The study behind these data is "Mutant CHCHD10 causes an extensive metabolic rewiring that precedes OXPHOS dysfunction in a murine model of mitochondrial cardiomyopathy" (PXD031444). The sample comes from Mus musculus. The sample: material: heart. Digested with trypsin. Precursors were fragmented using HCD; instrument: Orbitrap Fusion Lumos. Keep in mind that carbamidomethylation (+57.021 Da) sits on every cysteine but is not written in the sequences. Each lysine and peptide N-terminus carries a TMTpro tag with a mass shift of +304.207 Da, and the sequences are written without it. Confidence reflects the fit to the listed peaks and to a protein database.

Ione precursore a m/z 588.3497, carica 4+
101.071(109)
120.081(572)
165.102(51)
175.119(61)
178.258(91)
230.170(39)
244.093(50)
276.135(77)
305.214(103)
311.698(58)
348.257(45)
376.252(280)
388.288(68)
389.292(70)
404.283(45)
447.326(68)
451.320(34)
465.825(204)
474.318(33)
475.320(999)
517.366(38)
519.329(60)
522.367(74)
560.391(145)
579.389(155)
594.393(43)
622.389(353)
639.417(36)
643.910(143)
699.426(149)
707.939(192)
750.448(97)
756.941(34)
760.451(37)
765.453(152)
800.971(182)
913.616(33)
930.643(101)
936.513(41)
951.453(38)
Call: AVFQAN(+0.98)QENLPILKR
Match confidence: almost certain
Chemical formula: C94[13C]14H178N24[15N]4O29 | Calculated mass: 2349.3666 Da | Mass error: +1.3 ppm | Bond coverage: 11 of 14 | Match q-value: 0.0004 | Source protein: Sodium/potassium-transporting ATPase subunit alpha-1 (Atp1a1, Q8VDN2) | Neutral mass: 2349.370 Da
Annotation: b2 = 475.320, imm F = 120.081, b3 = 622.389, b1 = 376.252, y5++ = 465.825, y9++ = 707.939, y11++ = 800.971, y7++ = 579.389, y10++ = 765.453, y9-NH3++ = 699.426, y8++ = 643.910, imm Q = 101.071, intact tag = 305.214, y5 = 930.643, b4 = 750.448, int. FQ = 276.135, y6++ = 522.367, a2 = 447.326, y1 = 175.119, int. N(+0.98)Q = 244.093, a1 = 348.257, a3 = 594.393, b6 = 936.513, y10-NH3++ = 756.941, y5-NH3 = 913.616